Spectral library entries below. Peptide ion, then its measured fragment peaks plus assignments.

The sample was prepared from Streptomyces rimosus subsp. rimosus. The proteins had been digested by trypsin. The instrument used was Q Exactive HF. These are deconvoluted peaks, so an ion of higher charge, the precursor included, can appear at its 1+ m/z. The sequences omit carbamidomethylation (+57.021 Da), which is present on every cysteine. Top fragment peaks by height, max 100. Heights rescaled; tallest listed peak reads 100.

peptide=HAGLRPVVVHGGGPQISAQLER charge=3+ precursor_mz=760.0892
106.047(1); 110.072(30) (immonium H); 115.088(2); 120.082(2); 127.087(1); 129.103(6)
130.087(3); 136.077(3); 138.067(1); 147.113(3); 155.083(2); 158.094(1) (y(1)-NH3)
159.077(1); 167.094(1); 173.130(1); 175.120(10) (y(1)); 177.089(1); 181.109(3) (a(2))
185.093(3); 191.080(1); 195.089(3); 199.073(1); 201.124(2); 203.104(2)
209.104(5) (b(2)); 212.104(1) (GGP internal); 213.088(1); 215.140(1); 218.151(2); 226.120(2)
233.131(2); 240.137(2); 242.152(1) (AGL internal); 251.123(1); 284.162(1); 303.181(2)
305.185(2); 328.118(1); 340.191(2); 343.164(1); 369.180(1); 387.190(3)
468.297(3); 473.204(2); 481.762(2); 510.278(1); 568.339(1); 596.359(2)
624.307(1); 652.324(1); 656.404(1); 676.374(2); 691.376(1); 703.374(7) (y(6))
718.406(1); 725.401(2); 731.915(2) (b(15)(2+)); 742.383(3); 743.414(1); 751.396(3)
751.909(2); 798.476(1); 802.516(2); 816.463(4) (y(7)); 830.508(8) (b(8)); 865.459(2)
897.551(1); 901.580(7) (a(9)); 914.498(1); 919.422(1); 929.573(21) (b(9)); 931.555(1)
935.434(1); 949.531(3); 950.556(2); 982.507(3); 998.603(2); 1013.543(3)
1015.535(2); 1036.598(2); 1038.645(2) (a(10)); 1041.575(4) (y(9)); 1066.637(5) (b(10)); 1071.110(2) (y(21)(2+))
1098.593(4) (y(10)); 1114.604(1); 1119.575(4); 1123.658(4) (b(11)); 1155.620(3) (y(11)); 1180.682(3) (b(12))
1212.639(18) (y(12)); 1215.624(1); 1237.698(5) (b(13)); 1237.708(1); 1349.704(6) (y(13)); 1349.715(3)
2070.166(5) (y(20)); 2142.204(5); 2261.260(4); 2278.282(100) (precursor)
Assignment confidence: firm, 99%

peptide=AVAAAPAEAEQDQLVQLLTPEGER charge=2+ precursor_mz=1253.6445
173.092(2) (AE-CO internal); 175.119(10) (y(1)); 191.088(9); 197.129(4); 201.087(4) (AE internal); 201.123(2)
211.143(2); 214.119(9) (AAA internal); 227.176(2) (LL internal); 240.134(3) (AAP internal); 242.151(25) (b(3)); 257.161(4)
268.166(7); 272.125(2) (AEA internal); 272.172(3); 285.156(23); 285.192(8) (a(4)); 298.141(12) (PAE internal)
302.135(3); 313.188(33) (b(4)); 339.204(10); 341.183(5); 356.229(11) (a(5)); 361.184(11) (y(3))
369.178(11) (APAE internal); 384.226(11) (b(5)); 410.244(4); 440.214(3); 498.223(8) (PAEAE internal); 511.248(2)
545.295(3); 569.266(4) (y(5)-H2O); 570.255(4) (y(5)-NH3); 582.290(2); 584.307(3); 587.280(100) (y(5))
610.322(2); 626.279(8) (PAEAEQ internal); 634.354(2); 644.304(8); 681.351(4) (b(8)); 688.328(64) (y(6))
697.318(2); 741.303(11); 783.401(2) (y(7)-H2O); 798.431(3); 801.412(30) (y(7)); 862.427(2)
869.371(6); 914.500(28) (y(8)); 954.466(3); 982.456(6); 1009.496(3) (b(11)); 1025.531(7) (y(9)-NH3)
1042.558(44) (y(9)); 1053.512(10) (y(19)-NH3(2+)); 1062.046(7) (y(19)(2+)); 1063.513(2); 1081.519(7); 1124.545(4) (y(21)-NH3(2+))
1141.627(32) (y(10)); 1189.582(2); 1195.568(3); 1209.592(5) (y(23)-NH3(2+)); 1223.598(2); 1235.619(2)
1244.615(2) (precursor-H2O(2+)); 1264.640(2); 1294.631(2); 1322.655(3); 1327.765(2); 1365.724(4) (y(12)-NH3)
1366.709(3); 1382.775(24) (y(12)); 1393.646(2); 1394.673(2); 1419.717(2); 1435.741(4)
1464.724(3) (b(15)); 1481.742(2); 1497.787(20) (y(13)); 1536.801(3); 1575.796(2) (b(16)-NH3); 1607.815(4) (y(14)-H2O)
1609.801(2); 1625.845(21) (y(14)); 1640.789(2); 1736.899(2) (y(15)-H2O); 1737.853(2) (y(15)-NH3); 1754.905(17) (y(15))
1825.943(31) (y(16)); 1954.958(11) (y(17)); 1986.090(2); 2021.022(2); 2026.006(8) (y(18)); 2105.054(3) (y(19)-H2O)
2106.035(6) (y(19)-NH3); 2123.059(62) (y(19)); 2123.076(66); 2194.093(10) (y(20))
Assignment confidence: firm, 99%